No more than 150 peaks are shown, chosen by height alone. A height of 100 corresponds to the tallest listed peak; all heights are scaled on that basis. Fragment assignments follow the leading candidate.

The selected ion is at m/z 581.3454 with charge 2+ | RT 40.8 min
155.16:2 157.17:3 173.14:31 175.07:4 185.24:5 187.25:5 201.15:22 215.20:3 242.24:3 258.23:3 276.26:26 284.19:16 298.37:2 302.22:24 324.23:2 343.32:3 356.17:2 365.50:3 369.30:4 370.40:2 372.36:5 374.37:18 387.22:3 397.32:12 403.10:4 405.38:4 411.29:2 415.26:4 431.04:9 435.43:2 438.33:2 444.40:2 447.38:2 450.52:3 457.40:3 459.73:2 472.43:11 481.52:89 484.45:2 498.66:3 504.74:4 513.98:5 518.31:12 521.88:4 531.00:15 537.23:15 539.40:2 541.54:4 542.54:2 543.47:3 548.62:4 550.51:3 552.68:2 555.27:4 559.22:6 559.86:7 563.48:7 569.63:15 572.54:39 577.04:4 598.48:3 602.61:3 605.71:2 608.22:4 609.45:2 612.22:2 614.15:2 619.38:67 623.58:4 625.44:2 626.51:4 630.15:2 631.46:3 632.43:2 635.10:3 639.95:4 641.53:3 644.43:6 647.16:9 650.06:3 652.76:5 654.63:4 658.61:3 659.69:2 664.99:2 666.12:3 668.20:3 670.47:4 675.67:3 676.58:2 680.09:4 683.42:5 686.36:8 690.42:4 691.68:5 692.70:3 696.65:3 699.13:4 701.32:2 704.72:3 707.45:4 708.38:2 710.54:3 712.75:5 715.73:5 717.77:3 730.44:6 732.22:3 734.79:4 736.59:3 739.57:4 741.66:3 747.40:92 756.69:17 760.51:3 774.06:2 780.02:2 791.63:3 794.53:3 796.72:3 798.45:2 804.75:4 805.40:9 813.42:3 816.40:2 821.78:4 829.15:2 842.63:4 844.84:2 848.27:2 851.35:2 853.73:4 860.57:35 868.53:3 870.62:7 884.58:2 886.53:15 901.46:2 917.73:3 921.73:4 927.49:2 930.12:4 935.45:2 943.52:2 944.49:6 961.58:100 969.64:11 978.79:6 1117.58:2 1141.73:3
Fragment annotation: y1 +R at 175.07, y2 +T at 276.26, y4 +IE at 518.31, y5 +T at 619.38, y6 +K at 747.40, y6²⁺ at 374.37, y7 +I at 860.57, y7²⁺ at 431.04, y8 +T at 961.58, y8²⁺ at 481.52, y9²⁺ +V at 531.00, b2 +TV at 201.15, b3 +T at 302.22, b4 +I at 415.26, b5 +K at 543.47, b6 +T at 644.43, b8 +IE at 886.53, y1-H2O at 157.17, y2-H2O at 258.23, y6-NH3 at 730.44, y8-H2O²⁺ at 472.43, b3-H2O at 284.19, b4-H2O at 397.32, b6-H2O at 626.51, b7-H2O at 739.57, b8-H2O at 868.53, b9-H2O at 969.64, a2 at 173.14, precursor-H2O²⁺ at 572.54
Putative peptide: TVTIKTIETR
Assignment confidence: 0.99
Modifications: none | Share of listed intensity explained: 61% | Backbone bonds with an ion: 8 of 9 | Protein: Desmin (DES, A0A6J0THG0) | Stretches of unproven order: I7-E8

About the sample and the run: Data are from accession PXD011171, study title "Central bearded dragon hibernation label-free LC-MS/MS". Sample species: Pogona vitticeps. Enzyme: trypsin. Acquisition instrument: Orbitrap Fusion Lumos. The fragment scans are low resolution (about ±0.5 m/z).